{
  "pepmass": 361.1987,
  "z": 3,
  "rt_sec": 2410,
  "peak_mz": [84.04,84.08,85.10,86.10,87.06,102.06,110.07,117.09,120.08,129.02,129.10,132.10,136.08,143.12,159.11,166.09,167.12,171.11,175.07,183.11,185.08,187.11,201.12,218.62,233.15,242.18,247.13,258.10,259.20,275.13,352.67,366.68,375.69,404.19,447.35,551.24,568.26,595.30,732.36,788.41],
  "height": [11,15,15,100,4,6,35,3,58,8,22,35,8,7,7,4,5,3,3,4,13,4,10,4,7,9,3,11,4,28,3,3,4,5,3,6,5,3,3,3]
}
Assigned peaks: {"y1": 132.10, "y2": 233.15, "b2": 275.13, "b4": 551.24, "b6 2+": 375.69, "b3-H2O": 404.19, "b6-H2O": 732.36, "b6-H2O 2+": 366.68, "a2": 247.13, "AV-CO internal": 143.12, "AV internal": 171.11, "VT-H2O internal": 183.11, "VT internal": 201.12, "imm. E-H2O": 84.04, "imm. K-NH3": 84.08, "imm. L/I": 86.10, "imm. E": 102.06, "imm. H": 110.07, "imm. F": 120.08}
Call: HHFEKAVTL
Probability: 0.99
PTMs: none; Bond coverage: 5 of 8; From protein: UDP-N-acetylglucosamine--peptide N-acetylglucosaminyltransferase 110 kDa subunit (OGT, O15294); Species: Homo sapiens; Neutral mass: 1080.574 Da; Order not fixed by the main ion series: F3-E4, K5-A6

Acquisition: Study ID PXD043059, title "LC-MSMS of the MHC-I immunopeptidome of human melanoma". The specimen is from Homo sapiens. Conditions of this sample: extract: MHC class I immunoprecipitated peptides. There was no protease digestion in this experiment. Which instrument? orbitrap.